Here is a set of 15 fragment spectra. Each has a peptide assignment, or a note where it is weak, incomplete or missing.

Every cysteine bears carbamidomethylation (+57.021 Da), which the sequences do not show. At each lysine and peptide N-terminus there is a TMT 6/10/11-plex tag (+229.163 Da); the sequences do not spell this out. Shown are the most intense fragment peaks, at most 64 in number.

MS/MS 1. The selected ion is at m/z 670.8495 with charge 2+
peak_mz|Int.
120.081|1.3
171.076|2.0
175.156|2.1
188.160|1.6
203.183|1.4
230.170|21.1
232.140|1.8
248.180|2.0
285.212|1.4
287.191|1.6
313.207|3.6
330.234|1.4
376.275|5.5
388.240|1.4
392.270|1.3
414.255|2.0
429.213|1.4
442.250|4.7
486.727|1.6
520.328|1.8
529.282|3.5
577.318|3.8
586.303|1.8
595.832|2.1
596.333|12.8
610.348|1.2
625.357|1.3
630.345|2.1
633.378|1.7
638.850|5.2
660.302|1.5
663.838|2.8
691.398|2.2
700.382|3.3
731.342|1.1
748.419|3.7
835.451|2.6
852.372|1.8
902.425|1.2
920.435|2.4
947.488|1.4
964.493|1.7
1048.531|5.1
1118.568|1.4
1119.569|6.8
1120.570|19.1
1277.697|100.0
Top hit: M[+15.9949]ESGPW[+31.9898]K - 40%
Precursor neutral mass: 1339.684 Da
Peak annotations:
| m/z | ion |
|---|---|
| 230.170 | cleaved tag |
| 376.275 | y1 |
| 638.850 | prec-CH4SO++ |
| 442.250 | b2-CH4SO |
| 577.318 | y2-NH3 |
| 748.419 | y4 |
| 529.282 | b3-CH4SO |
| 835.451 | y5 |
| 691.398 | y3 |
| 586.303 | b4-CH4SO |
| 964.493 | y6 |

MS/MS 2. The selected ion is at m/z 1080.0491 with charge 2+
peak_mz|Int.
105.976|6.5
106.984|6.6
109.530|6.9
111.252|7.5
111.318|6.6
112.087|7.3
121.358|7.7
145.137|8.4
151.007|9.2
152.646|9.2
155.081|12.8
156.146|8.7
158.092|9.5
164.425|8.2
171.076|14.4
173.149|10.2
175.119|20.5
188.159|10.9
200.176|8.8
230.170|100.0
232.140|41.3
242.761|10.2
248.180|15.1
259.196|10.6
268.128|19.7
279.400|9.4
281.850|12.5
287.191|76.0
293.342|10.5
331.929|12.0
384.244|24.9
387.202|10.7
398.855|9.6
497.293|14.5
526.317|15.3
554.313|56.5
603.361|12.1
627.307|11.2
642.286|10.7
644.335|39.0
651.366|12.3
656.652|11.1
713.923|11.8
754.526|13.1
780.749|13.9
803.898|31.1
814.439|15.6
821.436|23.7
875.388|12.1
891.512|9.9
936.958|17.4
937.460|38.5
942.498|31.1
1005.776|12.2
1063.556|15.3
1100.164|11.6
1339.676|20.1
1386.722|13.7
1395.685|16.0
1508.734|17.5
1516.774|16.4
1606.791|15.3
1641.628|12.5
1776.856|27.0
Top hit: GPP[+15.9949]GPP[+15.9949]GPP[+15.9949]GEQGLP[+15.9949]GIEGR - 70%
Precursor neutral mass: 2158.084 Da
Peak annotations:
| m/z | ion |
|---|---|
| 230.170 | cleaved tag |
| 287.191 | b1 |
| 554.313 | b4 |
| 232.140 | y2 |
| 644.335 | y6 |
| 937.460 | y19++ iso1 |
| 942.498 | y9 |
| 384.244 | b2 |
| 821.436 | b7 |
| 175.119 | y1 |
| 268.128 | internal PP[+15.9949]G |
| 1508.734 | y15 |
| 936.958 | y19++ |
| 1395.685 | y14 |
| 814.439 | y8 |
| 526.317 | a4 |
| 497.293 | b3 |
| 651.366 | b5 |
| 627.307 | y6-NH3 |
| 259.196 | a1 |
| 158.092 | y1-NH3 |
| 112.087 | immonium R-NH3 |

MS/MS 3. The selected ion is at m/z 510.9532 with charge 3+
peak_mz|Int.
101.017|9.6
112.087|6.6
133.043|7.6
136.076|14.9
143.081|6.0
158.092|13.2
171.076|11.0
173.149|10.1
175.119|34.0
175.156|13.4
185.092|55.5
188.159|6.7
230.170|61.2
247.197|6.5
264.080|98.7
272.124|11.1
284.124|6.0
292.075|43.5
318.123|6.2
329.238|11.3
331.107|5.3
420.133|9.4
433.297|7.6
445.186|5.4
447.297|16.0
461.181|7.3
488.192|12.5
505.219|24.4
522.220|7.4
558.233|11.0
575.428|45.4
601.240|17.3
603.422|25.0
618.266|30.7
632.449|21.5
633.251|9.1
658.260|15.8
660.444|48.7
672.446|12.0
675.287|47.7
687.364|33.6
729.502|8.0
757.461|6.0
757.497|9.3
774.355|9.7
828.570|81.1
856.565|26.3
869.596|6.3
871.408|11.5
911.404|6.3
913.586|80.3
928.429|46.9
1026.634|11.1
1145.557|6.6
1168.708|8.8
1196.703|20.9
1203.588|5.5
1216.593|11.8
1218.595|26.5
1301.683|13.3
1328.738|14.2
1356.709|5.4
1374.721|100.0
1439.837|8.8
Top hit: no peptide assigned
Precursor neutral mass: 1529.838 Da

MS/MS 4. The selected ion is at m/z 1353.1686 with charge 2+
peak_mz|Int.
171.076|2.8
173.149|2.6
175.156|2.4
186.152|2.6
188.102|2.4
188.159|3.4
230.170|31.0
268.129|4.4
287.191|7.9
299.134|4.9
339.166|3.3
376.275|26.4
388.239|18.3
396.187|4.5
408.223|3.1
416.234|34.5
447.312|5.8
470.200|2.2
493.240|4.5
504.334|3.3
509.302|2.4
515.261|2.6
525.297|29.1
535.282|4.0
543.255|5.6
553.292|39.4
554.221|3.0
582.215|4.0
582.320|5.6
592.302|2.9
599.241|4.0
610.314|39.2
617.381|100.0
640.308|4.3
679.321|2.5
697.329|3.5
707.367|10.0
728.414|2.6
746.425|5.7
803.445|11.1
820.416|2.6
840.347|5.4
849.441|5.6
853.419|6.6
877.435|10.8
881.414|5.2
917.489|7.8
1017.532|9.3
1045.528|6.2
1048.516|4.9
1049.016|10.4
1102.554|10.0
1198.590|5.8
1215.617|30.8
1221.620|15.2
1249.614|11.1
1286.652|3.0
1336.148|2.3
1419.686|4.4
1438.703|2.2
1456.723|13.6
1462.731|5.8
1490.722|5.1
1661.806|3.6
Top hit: GEHGPP[+15.9949]GPAGFP[+15.9949]GAP[+15.9949]GQNGEP[+15.9949]GAK - 75%
Precursor neutral mass: 2704.323 Da
Peak annotations:
| m/z | ion |
|---|---|
| 617.381 | y4 |
| 553.292 | b3 |
| 610.314 | b4 |
| 416.234 | b2 |
| 230.170 | cleaved tag |
| 1215.617 | y10 |
| 525.297 | a3 |
| 376.275 | y1 |
| 388.239 | a2 |
| 1221.620 | a11 |
| 1456.723 | y13 |
| 1249.614 | b11 |
| 803.445 | y6 |
| 877.435 | b7 |
| 1049.016 | y20++ iso1 |
| 707.367 | b5 |
| 1102.554 | b10 |
| 1017.532 | a9 |
| 287.191 | b1 |
| 917.489 | y7 |
| 1045.528 | b9 |
| 1198.590 | y10-NH3 |
| 447.312 | y2 |
| 1462.731 | a14 |
| 746.425 | y5 |
| 543.255 | internal P[+15.9949]GPAGF |
| 849.441 | a7 |
| 582.320 | a4 |
| 1490.722 | b14 |
| 299.134 | internal P[+15.9949]GQ |
| 1048.516 | y20++ |
| 396.187 | internal P[+15.9949]GPAG |
| 493.240 | internal PP[+15.9949]GPAG |
| 1419.686 | b13 |
| 268.129 | internal GPP[+15.9949] |
| 535.282 | b3-H2O |
| 599.241 | internal P[+15.9949]GQNGE |
| 504.334 | y3 |
| 339.166 | internal P[+15.9949]GPA |
| 1286.652 | y11 |
| 592.302 | b4-H2O |
| 171.076 | internal P[+15.9949]G |
| 728.414 | y5-H2O |
| 820.416 | b6 |
| 470.200 | internal P[+15.9949]GQNG |
| 1438.703 | y13-H2O |

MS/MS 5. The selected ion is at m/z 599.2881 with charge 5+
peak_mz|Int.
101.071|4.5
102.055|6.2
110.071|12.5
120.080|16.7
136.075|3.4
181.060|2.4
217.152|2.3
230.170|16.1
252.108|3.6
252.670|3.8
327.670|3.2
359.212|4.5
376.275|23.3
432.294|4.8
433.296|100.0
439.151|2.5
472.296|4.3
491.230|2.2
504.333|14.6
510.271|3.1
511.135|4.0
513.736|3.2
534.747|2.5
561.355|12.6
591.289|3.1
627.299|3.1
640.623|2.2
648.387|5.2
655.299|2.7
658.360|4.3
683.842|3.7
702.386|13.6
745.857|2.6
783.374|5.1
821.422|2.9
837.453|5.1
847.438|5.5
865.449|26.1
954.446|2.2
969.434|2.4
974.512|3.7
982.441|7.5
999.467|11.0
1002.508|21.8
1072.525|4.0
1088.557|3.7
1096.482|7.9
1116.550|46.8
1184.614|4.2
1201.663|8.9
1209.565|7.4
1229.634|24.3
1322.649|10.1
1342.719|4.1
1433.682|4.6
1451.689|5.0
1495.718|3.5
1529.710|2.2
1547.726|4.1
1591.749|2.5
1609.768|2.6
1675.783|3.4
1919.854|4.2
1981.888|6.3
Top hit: EIETYHNLLEGGQEDFESSGAGK + an aluminium ion in place of three protons (+23.958 Da) (site open) - 90%
Precursor neutral mass: 2991.404 Da
Peak annotations:
| m/z | ion |
|---|---|
| 433.296 | y2 |
| 1116.550 | b7 |
| 865.449 | b5 |
| 1229.634 | b8 |
| 376.275 | y1 |
| 1002.508 | b6 |
| 120.080 | immonium F |
| 230.170 | cleaved tag |
| 504.333 | y3 |
| 702.386 | b4 |
| 561.355 | y4 |
| 110.071 | immonium H |
| 982.441 | b15-H2O++ |
| 1981.888 | b15 |
| 102.055 | immonium E |
| 847.438 | b5-H2O |
| 648.387 | y5 |
| 837.453 | a5 |
| 359.212 | b1 |
| 101.071 | immonium Q |
| 472.296 | b2 |
| 1342.719 | b9 |
| 252.670 | y3++ |
| 1088.557 | a7 |
| 974.512 | a6 |
| 252.108 | internal HN |
| 1495.718 | b10 |
| 136.075 | immonium Y |
| 1609.768 | b12 |
| 1591.749 | b12-H2O |
| 217.152 | y2++ |

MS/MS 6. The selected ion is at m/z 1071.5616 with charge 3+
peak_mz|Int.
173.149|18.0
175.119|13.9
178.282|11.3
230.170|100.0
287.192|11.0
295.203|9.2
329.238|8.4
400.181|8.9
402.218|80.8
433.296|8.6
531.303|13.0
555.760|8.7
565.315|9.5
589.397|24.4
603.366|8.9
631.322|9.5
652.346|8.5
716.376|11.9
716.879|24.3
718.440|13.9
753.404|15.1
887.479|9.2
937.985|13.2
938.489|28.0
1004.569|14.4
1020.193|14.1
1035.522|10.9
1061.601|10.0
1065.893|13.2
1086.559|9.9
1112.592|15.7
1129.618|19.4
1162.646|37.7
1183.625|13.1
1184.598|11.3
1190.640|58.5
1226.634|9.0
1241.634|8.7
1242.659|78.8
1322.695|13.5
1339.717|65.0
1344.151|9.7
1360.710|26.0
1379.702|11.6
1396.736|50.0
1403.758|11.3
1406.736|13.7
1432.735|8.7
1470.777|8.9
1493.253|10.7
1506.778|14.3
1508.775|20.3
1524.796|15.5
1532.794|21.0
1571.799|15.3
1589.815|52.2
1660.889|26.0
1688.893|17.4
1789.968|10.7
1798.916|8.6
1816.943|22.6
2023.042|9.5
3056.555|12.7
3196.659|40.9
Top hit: unidentified
Precursor neutral mass: 3211.663 Da

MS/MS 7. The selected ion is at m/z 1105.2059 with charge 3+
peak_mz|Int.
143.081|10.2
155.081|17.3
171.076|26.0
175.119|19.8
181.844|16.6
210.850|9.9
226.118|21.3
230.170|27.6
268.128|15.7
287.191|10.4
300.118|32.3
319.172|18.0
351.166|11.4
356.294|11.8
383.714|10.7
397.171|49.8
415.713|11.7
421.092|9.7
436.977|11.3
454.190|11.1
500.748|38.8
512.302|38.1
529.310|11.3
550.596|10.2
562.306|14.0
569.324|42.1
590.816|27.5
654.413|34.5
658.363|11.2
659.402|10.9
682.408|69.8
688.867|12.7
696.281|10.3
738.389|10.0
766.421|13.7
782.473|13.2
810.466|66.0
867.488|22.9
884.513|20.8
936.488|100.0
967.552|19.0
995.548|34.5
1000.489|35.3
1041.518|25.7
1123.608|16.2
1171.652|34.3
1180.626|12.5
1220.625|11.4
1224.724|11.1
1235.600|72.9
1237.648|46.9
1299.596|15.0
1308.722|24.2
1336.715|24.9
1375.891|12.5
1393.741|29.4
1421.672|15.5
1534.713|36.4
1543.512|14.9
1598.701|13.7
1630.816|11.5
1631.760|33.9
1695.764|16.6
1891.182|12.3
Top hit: GPQGLQGQQGGVGPAGPP[+15.9949]GEP[+15.9949]GEP[+15.9949]GPM[+15.9949]GPIGSR - 50%; else GPQGLQGQQGGVGPAGPP[+15.9949]GEP[+15.9949]GEP[+15.9949]GP[+15.9949]MGPIGSR - 20%
The fragments leave the site open.
Precursor neutral mass: 3312.596 Da
Peak annotations for the leading candidate:
| m/z | ion |
|---|---|
| 936.488 | y10-CH4SO |
| 1235.600 | y13-CH4SO |
| 682.408 | b5 |
| 810.466 | b6 |
| 397.171 | internal PP[+15.9949]GE |
| 1237.648 | b11 |
| 569.324 | b4 |
| 500.748 | y10++ |
| 512.302 | b3 |
| 1534.713 | y16-CH4SO |
| 1000.489 | y10 |
| 654.413 | a5 |
| 995.548 | b8 |
| 1631.760 | y17-CH4SO |
| 300.118 | internal P[+15.9949]GE |
| 1393.741 | b13 |
| 230.170 | cleaved tag |
| 171.076 | internal P[+15.9949]G |
| 1336.715 | b12 |
| 1308.722 | a12 |
| 867.488 | b7 |
| 226.118 | internal PQ |
| 175.119 | y1 |
| 967.552 | a8 |
| 319.172 | y3 |
| 155.081 | internal GP |
| 1695.764 | y17 |
| 1123.608 | b9 |
| 268.128 | internal GPP[+15.9949] |
| 1421.672 | y15-CH4SO |
| 1299.596 | y13 |
| 766.421 | y8-CH4SO |
| 1598.701 | y16 |
| 782.473 | a6 |
| 1180.626 | b10 |
| 415.713 | y8++ |
| 1220.625 | b11-NH3 |
| 529.310 | y5 |
| 383.714 | y8-CH4SO++ |
| 287.191 | b1 |
| 143.081 | internal P[+15.9949]G-CO |

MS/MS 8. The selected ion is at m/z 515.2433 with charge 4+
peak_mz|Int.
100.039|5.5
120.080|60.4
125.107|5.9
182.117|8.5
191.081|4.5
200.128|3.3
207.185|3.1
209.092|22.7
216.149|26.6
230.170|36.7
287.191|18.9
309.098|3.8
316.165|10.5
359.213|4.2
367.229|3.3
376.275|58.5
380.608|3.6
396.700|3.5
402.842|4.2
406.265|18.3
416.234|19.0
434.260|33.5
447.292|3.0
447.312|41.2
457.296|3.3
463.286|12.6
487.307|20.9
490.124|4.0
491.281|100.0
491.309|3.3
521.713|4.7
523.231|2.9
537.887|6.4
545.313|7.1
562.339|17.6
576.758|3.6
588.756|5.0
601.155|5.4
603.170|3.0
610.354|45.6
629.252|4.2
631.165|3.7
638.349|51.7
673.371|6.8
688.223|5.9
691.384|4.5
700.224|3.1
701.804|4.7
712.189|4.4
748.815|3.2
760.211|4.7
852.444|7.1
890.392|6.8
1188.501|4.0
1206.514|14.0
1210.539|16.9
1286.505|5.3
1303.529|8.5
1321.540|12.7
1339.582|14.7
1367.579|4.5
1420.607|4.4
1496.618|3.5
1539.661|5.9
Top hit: GFGFVDFNSEEDAK with a calcium ion in place of two protons (+37.947 Da); the site is not settled - 90%
Precursor neutral mass: 2056.944 Da
Peak annotations:
| m/z | ion |
|---|---|
| 491.281 | b3 |
| 120.080 | immonium F |
| 376.275 | y1 |
| 638.349 | b4 |
| 610.354 | a4 |
| 447.312 | y2 |
| 230.170 | cleaved tag |
| 434.260 | b2 |
| 287.191 | b1 |
| 406.265 | a2 |
| 562.339 | y3 |
| 1339.582 | a10 |
| 1321.540 | y9 |
| 463.286 | a3 |
| 1303.529 | y9-H2O |
| 545.313 | y3-NH3 |
| 890.392 | b6 |
| 673.371 | y4-H2O |
| 701.804 | y10-H2O++ |
| 691.384 | y4 |
| 1367.579 | b10 |
| 1420.607 | y10 |
| 1496.618 | b11 |

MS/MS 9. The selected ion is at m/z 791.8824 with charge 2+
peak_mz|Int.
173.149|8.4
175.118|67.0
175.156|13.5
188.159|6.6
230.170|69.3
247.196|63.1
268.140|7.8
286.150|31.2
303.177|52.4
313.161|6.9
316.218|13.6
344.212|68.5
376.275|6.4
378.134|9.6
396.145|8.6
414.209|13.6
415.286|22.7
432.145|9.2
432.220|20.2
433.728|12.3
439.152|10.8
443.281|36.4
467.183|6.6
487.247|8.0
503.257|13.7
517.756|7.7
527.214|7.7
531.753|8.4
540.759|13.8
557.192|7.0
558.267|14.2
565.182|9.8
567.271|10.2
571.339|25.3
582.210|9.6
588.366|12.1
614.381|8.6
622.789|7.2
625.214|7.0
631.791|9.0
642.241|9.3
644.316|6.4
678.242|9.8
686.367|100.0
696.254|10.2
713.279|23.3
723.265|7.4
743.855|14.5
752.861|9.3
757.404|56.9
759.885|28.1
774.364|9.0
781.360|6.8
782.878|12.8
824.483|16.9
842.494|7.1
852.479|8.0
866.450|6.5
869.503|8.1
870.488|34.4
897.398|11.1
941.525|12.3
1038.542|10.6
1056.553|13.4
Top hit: NVQDAIADAEQR + an aluminium ion in place of three protons (+23.958 Da) (site open) - 90%
Precursor neutral mass: 1581.750 Da
Peak annotations:
| m/z | ion |
|---|---|
| 686.367 | b4 |
| 230.170 | cleaved tag |
| 344.212 | b1 |
| 175.118 | y1 |
| 757.404 | b5 |
| 303.177 | y2 |
| 443.281 | b2 |
| 870.488 | b6 |
| 286.150 | y2-NH3 |
| 571.339 | b3 |
| 713.279 | y6 |
| 415.286 | a2 |
| 316.218 | a1 |
| 1056.553 | b8 |
| 782.878 | prec-H2O++ |
| 941.525 | b7 |
| 897.398 | y8 |
| 439.152 | y3-NH3 |
| 1038.542 | b8-H2O |
| 696.254 | y6-NH3 |
| 642.241 | y5 |
| 852.479 | b6-H2O |
| 527.214 | y4 |
| 842.494 | a6 |
| 625.214 | y5-NH3 |

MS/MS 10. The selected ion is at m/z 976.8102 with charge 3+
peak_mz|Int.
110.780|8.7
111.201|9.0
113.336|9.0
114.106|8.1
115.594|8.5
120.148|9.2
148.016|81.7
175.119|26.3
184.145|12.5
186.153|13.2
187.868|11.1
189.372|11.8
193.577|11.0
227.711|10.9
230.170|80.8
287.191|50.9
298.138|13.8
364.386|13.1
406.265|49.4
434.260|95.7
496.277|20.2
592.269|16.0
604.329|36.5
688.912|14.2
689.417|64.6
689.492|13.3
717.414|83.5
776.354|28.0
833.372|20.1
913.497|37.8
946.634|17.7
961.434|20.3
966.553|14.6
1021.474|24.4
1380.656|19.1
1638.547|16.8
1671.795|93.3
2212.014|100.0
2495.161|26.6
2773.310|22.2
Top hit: unassigned
Precursor neutral mass: 2927.409 Da

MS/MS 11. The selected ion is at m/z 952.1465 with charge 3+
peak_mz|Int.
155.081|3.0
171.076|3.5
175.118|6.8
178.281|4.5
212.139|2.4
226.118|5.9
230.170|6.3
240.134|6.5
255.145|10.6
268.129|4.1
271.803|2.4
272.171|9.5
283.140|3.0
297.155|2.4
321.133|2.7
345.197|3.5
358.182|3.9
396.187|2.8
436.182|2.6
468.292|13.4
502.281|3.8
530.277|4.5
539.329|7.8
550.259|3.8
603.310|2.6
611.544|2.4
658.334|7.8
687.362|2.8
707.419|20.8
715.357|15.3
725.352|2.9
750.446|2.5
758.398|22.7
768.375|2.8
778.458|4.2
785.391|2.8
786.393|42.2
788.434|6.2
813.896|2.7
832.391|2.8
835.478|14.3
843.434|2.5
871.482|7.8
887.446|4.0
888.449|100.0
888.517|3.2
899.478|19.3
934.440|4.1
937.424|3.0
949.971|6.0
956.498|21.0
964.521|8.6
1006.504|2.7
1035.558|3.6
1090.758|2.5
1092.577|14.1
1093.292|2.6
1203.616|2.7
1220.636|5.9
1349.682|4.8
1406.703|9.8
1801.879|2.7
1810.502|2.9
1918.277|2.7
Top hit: DGQQGAIGPP[+15.9949]GPQGEQGAEGAPAAPVPR - 65%
Precursor neutral mass: 2853.418 Da
Peak annotations:
| m/z | ion |
|---|---|
| 786.393 | b6 |
| 758.398 | a6 |
| 956.498 | b8 |
| 707.419 | y7 |
| 899.478 | b7 |
| 715.357 | b5 |
| 835.478 | y9 |
| 1092.577 | y12 |
| 468.292 | y4 |
| 255.145 | y2-NH3 |
| 1406.703 | y15 |
| 272.171 | y2 |
| 964.521 | y10 |
| 539.329 | y5 |
| 871.482 | a7 |
| 658.334 | b4 |
| 175.118 | y1 |
| 240.134 | internal APA |
| 230.170 | cleaved tag |
| 949.971 | y20++ |
| 1220.636 | y13 |
| 226.118 | internal PQ |
| 1349.682 | y14 |
| 530.277 | b3 |
| 778.458 | y8 |
| 268.129 | internal GPP[+15.9949] |
| 550.259 | internal PP[+15.9949]GPQG |
| 502.281 | a3 |
| 1035.558 | y11 |
| 345.197 | b1 |
| 171.076 | internal P[+15.9949]G |
| 283.140 | internal GPQ |
| 155.081 | internal GP |
| 687.362 | a5 |
| 396.187 | internal P[+15.9949]GPQ |
| 768.375 | b6-H2O |
| 1801.879 | y19 |
| 1203.616 | y13-NH3 |
| 297.155 | internal GAPA |

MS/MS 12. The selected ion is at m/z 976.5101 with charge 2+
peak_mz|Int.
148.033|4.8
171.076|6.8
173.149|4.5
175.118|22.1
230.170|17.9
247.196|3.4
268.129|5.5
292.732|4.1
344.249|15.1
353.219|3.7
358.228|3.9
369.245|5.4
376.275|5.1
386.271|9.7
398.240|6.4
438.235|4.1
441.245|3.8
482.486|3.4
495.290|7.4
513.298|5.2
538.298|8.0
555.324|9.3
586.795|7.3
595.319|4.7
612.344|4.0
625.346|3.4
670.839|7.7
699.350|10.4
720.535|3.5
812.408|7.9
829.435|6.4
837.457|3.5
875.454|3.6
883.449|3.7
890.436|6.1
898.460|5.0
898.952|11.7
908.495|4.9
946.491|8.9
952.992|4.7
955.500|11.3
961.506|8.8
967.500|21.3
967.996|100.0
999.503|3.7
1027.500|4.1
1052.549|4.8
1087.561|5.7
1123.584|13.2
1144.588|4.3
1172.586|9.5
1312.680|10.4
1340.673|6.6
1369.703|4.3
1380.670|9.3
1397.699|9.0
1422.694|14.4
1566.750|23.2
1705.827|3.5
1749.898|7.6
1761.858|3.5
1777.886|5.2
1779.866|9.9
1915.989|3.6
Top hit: RGSP[+15.9949]GEAGSAGPAGPP[+15.9949]GLR - 75%
Precursor neutral mass: 1951.006 Da
Peak annotations:
| m/z | ion |
|---|---|
| 967.996 | prec-NH3++ |
| 1566.750 | y18 |
| 175.118 | y1 |
| 967.500 | prec-H2O++ |
| 230.170 | cleaved tag |
| 1422.694 | y16 |
| 1123.584 | y13 |
| 1312.680 | a13 |
| 699.350 | b14++ |
| 386.271 | b1 |
| 1172.586 | b11 |
| 555.324 | y5 |
| 1380.670 | b14-NH3 |
| 1397.699 | b14 |
| 538.298 | y5-NH3 |
| 812.408 | b6-NH3 |
| 670.839 | b13++ |
| 1749.898 | a18 |
| 586.795 | b11++ |
| 171.076 | internal P[+15.9949]G |
| 1340.673 | b13 |
| 829.435 | b6 |
| 268.129 | internal GPP[+15.9949] |
| 1777.886 | b18 |
| 513.298 | b3-NH3 |
| 908.495 | y10 |
| 1052.549 | y12 |
| 595.319 | y6-NH3 |
| 1144.588 | a11 |
| 1369.703 | a14 |
| 1027.500 | b9-NH3 |
| 612.344 | y6 |
| 441.245 | y4-NH3 |
| 883.449 | b7-NH3 |
| 837.457 | y9 |

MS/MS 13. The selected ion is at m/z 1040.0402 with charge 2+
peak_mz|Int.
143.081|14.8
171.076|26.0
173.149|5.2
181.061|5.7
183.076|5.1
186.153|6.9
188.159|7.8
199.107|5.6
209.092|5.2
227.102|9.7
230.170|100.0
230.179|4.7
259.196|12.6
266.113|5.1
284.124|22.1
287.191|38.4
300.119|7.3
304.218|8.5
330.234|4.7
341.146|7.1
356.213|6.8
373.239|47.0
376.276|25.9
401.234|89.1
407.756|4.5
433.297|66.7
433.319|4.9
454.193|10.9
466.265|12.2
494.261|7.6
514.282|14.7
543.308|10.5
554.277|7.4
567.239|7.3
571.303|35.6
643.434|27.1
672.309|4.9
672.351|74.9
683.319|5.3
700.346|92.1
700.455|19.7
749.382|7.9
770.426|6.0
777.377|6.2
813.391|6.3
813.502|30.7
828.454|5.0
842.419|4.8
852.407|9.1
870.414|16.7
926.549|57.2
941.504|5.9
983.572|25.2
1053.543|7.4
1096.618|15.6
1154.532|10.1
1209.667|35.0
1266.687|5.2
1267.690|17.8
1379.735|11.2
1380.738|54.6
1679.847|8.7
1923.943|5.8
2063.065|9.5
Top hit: GNP[+15.9949]GEP[+15.9949]GP[+15.9949]P[+15.9949]GP[+15.9949]P[+15.9949]GPIGK - 90%
Molecular formula: C84[13C]8H145N21[15N]2O31 | Precursor mass error: -1.3 ppm | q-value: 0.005 | Precursor neutral mass: 2078.066 Da
Peak annotations:
| m/z | ion |
|---|---|
| 230.170 | cleaved tag |
| 700.346 | b5 |
| 401.234 | b2 |
| 672.351 | a5 |
| 433.297 | y2 |
| 926.549 | y7 |
| 373.239 | a2 |
| 287.191 | b1 |
| 571.303 | b4 |
| 1209.667 | y10 |
| 813.502 | y6 |
| 643.434 | y4 |
| 171.076 | internal P[+15.9949]G |
| 376.276 | y1 |
| 983.572 | y8 |
| 284.124 | internal P[+15.9949]GP[+15.9949] |
| 700.455 | y5 |
| 870.414 | b7 |
| 1096.618 | y9 |
| 143.081 | internal P[+15.9949]G-CO |
| 514.282 | b3 |
| 259.196 | a1 |
| 1379.735 | y12 |
| 454.193 | internal P[+15.9949]GP[+15.9949]P[+15.9949]G |
| 543.308 | a4 |
| 227.102 | internal P[+15.9949]P[+15.9949] |
| 852.407 | b7-H2O |
| 494.261 | internal P[+15.9949]P[+15.9949]GPI |
| 554.277 | b4-NH3 |
| 300.119 | internal P[+15.9949]GE |
| 567.239 | internal P[+15.9949]GP[+15.9949]P[+15.9949]GP[+15.9949] |
| 341.146 | internal GP[+15.9949]P[+15.9949]G |
| 813.391 | b6 |
| 199.107 | internal P[+15.9949]P[+15.9949]-CO |
| 683.319 | b5-NH3 |
| 1266.687 | y11 |
| 842.419 | a7 |

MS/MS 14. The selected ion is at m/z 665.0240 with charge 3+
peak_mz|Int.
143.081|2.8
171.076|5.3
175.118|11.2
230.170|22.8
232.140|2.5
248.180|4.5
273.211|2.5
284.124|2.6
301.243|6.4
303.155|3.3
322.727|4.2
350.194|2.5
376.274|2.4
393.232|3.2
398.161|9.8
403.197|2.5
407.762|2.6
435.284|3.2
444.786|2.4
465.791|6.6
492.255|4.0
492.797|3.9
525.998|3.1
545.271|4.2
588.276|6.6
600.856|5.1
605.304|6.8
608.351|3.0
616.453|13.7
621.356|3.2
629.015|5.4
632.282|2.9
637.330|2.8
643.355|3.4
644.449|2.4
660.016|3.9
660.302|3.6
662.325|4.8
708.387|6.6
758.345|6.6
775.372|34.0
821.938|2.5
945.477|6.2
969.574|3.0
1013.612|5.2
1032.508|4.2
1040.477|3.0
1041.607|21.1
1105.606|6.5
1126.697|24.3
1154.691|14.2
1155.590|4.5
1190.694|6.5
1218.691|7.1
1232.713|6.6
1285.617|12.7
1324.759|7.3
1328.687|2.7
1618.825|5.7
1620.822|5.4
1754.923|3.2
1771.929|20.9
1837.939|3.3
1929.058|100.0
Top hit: GKP[+15.9949]GM[+15.9949]SGIP[+15.9949]GP[+15.9949]P[+15.9949]GFR - 75%
Precursor neutral mass: 1992.050 Da
Peak annotations:
| m/z | ion |
|---|---|
| 775.372 | y7 |
| 230.170 | cleaved tag |
| 1041.607 | b7-CH4SO |
| 1154.691 | b8-CH4SO |
| 616.453 | a2 |
| 1285.617 | y13-CH4SO |
| 175.118 | y1 |
| 1324.759 | b10-CH4SO |
| 1218.691 | b8 |
| 605.304 | y5 |
| 758.345 | y7-NH3 |
| 588.276 | y5-NH3 |
| 1190.694 | a8 |
| 1105.606 | b7 |
| 945.477 | y9 |
| 662.325 | y6 |
| 322.727 | b2++ |
| 1032.508 | y10 |
| 492.255 | y4 |
| 303.155 | y5++ |
| 284.124 | internal P[+15.9949]GP[+15.9949] |
| 407.762 | b4++ |
| 644.449 | b2 |

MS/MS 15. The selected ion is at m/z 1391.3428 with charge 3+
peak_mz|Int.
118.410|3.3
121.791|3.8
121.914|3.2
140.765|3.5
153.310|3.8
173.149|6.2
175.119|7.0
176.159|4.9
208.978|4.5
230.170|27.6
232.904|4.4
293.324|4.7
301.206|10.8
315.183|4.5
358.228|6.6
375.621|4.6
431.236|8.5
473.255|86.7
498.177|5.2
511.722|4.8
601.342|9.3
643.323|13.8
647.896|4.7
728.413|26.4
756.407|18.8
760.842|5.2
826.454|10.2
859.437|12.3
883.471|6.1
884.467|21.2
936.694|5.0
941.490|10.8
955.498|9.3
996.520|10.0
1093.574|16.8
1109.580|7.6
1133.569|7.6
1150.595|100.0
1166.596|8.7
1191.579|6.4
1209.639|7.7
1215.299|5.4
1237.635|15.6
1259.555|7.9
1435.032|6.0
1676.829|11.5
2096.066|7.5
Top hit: AGDP[+15.9949]GLQGPAGAP[+15.9949]GEKGEP[+15.9949]GDDGP[+15.9949]SGLDGPP[+15.9949]GPQGLAGQR - 40%
Precursor neutral mass: 4171.007 Da
Peak annotations:
| m/z | ion |
|---|---|
| 1150.595 | y12 |
| 473.255 | b3 |
| 230.170 | cleaved tag |
| 728.413 | a6 |
| 884.467 | b7 |
| 756.407 | b6 |
| 1093.574 | y11 |
| 1237.635 | b12 |
| 643.323 | b5 |
| 301.206 | b1 |
| 941.490 | b8 |
| 826.454 | y8 |
| 996.520 | y10 |
| 601.342 | y6 |
| 1166.596 | b11 |
| 431.236 | y4 |
| 1209.639 | a12 |
| 1133.569 | y12-NH3 |
| 1109.580 | b10 |
| 175.119 | y1 |
| 358.228 | b2 |
| 883.471 | y9 |

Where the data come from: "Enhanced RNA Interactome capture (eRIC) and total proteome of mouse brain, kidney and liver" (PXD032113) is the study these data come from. Sample: Mus musculus. Ex vivo enhanced RNA interactome capture (eRIC) was used to define the RNA-bound proteomes of mouse brain, kidney and liver, comparing UV-crosslinked organ cryosections with non-crosslinked controls and with the total proteome input. The protease used was trypsin. Measurements were performed with Orbitrap Fusion Lumos as the instrument.